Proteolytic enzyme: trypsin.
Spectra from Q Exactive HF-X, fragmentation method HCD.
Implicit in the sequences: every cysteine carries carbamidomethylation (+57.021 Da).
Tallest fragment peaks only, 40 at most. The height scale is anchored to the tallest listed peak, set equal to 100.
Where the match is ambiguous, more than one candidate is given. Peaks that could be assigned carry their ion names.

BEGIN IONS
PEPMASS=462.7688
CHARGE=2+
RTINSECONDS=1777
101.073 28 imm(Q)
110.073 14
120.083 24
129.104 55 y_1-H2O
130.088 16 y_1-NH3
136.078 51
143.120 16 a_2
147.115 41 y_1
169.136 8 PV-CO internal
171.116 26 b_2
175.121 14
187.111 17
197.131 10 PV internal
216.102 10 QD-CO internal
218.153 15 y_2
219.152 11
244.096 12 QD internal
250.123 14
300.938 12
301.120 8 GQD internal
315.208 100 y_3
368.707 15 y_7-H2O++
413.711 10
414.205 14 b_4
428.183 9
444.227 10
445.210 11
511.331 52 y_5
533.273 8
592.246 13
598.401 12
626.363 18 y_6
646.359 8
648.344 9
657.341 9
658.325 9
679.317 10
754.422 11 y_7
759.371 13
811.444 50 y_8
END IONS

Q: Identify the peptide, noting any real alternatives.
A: LGQDPVPAK, probability 0.99

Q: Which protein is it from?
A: DNA protection during starvation protein (dps, A0A2X0QGW3, Brochothrix thermosphacta), residues 150 to 158; it is shared, with other genes numbering 1.

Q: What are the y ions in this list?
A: y1, y2, y3, y5, y6, y7 and y8.